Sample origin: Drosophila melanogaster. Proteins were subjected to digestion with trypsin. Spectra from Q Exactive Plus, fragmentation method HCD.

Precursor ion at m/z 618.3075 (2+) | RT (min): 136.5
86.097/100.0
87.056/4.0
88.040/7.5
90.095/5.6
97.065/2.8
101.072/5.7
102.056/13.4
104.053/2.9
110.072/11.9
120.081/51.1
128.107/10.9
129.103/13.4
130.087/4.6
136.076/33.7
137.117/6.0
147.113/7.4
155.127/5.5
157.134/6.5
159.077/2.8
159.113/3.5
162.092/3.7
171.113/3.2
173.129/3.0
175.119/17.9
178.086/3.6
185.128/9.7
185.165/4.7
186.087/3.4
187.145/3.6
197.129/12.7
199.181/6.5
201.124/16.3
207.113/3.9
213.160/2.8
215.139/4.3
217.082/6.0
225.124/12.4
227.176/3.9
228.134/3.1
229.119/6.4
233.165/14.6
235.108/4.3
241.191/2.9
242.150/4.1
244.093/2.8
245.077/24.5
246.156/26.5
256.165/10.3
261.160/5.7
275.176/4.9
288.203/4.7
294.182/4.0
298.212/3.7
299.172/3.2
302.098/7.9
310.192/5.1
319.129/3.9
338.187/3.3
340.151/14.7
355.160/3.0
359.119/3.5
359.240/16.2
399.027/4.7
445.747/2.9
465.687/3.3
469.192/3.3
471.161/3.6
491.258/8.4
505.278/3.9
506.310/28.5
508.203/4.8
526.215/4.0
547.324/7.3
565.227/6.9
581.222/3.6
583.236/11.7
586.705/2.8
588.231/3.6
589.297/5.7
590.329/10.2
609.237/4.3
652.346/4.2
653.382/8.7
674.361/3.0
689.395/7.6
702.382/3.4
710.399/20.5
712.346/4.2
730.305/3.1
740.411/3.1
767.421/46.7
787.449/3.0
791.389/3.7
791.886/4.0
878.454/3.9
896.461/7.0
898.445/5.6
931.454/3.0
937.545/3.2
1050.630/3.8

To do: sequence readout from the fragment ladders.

The 2+ precursor ion, m/z 618.3075, has neutral mass 1234.600 Da.

y-ion series, C-terminus onward, starting at 19.018 (water plus a proton):
y1 175.119: +156.101 = R
y2 246.156: +71.037 = A
y3 359.240: +113.084 = L/I
y4 506.310: +147.070 = F
y5 653.382: +147.072 = F
y6 710.399: +57.017 = G
y7 767.421: +57.022 = G
y8 896.461: +129.040 = E
Remainder from the last y ion to MH+: 339.15 = unidentified residues

Reading the b ions from the N-terminus, with a proton (1.007) as the start:
b(n) 225.124: +224.117 = unidentified residues
b(n) 340.151: +115.027 = D
b(n) 469.192: +129.041 = E
b(n) 526.215: +57.023 = G
b(n) 583.236: +57.021 = G
b(n) 730.305: +147.069 = F

From these steps alone: [224.117 Da]DEGGFFLAR. L = Leu or Ile.

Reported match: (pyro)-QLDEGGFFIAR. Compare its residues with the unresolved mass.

The gap of 224.117 is (pyro)-QL, calculated 224.116.
The peptide's calculated mass is 1234.598 Da.

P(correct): 0.99
Fragment annotation: y1 at 175.12, y2 at 246.16, y3 at 359.24, y4 at 506.31, y5 at 653.38, y6 at 710.40, y7 at 767.42, y8 at 896.46, b2 at 225.12, b3 at 340.15, b4 at 469.19, b5 at 526.22, b6 at 583.24, b7 at 730.31, y8-H2O at 878.45, b2-H2O at 207.11, b5-H2O at 508.20, b6-H2O at 565.23, a2 at 197.13, internal IA-CO at 157.13, internal IA at 185.13, internal LD-CO at 201.12, internal DE-CO at 217.08, internal LD at 229.12, internal FI-CO at 233.17, internal EGG at 244.09, internal DE at 245.08, internal FI at 261.16, internal DEG at 302.10, internal DEGG at 359.12, immonium L/I at 86.10, immonium D at 88.04, immonium Q at 101.07, immonium E at 102.06, immonium F at 120.08